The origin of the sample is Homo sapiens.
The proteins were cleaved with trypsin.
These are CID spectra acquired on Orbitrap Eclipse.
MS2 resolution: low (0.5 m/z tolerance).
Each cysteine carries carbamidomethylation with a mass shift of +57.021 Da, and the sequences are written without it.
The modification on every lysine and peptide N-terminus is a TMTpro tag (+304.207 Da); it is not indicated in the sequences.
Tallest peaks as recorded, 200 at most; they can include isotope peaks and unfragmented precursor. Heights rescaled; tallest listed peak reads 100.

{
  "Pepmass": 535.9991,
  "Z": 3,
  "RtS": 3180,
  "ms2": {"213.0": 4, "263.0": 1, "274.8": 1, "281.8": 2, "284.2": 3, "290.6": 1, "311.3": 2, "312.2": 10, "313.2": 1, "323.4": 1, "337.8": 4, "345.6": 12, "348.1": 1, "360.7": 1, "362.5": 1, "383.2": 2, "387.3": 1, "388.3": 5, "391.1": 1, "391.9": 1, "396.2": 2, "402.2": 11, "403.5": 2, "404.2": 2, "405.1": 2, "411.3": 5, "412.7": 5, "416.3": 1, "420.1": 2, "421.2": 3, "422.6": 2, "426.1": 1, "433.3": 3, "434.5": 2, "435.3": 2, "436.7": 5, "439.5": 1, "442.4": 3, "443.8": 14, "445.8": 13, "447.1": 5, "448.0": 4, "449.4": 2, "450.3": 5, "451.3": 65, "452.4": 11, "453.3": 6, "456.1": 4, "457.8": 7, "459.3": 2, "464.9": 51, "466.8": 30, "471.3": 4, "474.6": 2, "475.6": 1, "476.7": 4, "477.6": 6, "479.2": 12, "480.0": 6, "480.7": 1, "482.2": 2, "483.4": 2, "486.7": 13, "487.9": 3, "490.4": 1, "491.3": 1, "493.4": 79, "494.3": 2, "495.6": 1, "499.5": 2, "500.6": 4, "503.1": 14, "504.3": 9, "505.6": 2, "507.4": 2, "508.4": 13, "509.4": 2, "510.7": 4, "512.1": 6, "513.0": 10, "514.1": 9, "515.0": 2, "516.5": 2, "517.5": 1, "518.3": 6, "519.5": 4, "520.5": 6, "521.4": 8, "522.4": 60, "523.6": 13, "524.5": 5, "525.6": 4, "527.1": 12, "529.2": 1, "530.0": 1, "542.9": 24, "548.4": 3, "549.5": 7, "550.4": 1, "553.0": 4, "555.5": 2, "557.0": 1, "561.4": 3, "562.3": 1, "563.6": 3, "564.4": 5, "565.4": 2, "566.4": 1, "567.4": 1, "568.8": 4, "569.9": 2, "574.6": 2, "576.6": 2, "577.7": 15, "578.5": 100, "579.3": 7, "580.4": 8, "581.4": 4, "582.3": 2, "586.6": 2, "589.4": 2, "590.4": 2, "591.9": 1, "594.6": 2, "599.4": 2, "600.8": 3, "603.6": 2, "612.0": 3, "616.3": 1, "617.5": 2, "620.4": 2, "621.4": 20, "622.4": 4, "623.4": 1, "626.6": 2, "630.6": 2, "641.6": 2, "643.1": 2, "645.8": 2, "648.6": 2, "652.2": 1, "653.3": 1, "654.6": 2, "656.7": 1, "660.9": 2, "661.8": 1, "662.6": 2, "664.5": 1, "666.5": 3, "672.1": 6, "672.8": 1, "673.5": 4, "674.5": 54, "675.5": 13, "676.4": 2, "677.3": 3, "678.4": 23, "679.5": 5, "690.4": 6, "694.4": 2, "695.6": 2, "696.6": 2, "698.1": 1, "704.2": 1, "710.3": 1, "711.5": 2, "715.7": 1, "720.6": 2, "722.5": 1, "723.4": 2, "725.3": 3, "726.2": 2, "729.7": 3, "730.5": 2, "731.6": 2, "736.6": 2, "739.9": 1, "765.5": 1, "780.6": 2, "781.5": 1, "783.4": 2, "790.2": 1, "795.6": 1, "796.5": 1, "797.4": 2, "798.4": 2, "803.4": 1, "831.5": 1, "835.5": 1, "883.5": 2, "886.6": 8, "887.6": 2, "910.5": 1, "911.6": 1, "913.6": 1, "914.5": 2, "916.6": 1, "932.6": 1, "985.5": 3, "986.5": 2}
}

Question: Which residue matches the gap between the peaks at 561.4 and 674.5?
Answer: The step is 113.1; leucine or isoleucine (L/I) has residue mass 113.1 and matches it.

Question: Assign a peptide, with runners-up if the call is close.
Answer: GQALPDVVAK [0.99]

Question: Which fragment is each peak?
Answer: 451.3 = y1, 522.4 = y2, 621.4 = y3, 720.6 = y4, 466.8 = y6^2+, 561.4 = b3, 674.5 = b4, 886.6 = b6, 443.8 = b6^2+, 985.5 = b7, 493.4 = b7^2+, 542.9 = b8^2+, 578.5 = b9^2+, 452.4 = y1 isotope, 562.3 = b3 isotope, 622.4 = y3 isotope, 675.5 = b4 isotope, 887.6 = b6 isotope, 986.5 = b7 isotope

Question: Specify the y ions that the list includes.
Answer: y1, y2, y3, y4 and y6.

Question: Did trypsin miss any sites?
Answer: Count: 0.

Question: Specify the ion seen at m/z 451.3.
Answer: That's y1 at m/z 451.3, in other words the last residue (K), charge 1+.

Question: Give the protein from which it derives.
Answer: Cytosolic 10-formyltetrahydrofolate dehydrogenase (ALDH1L1, O75891), residues 63 to 72.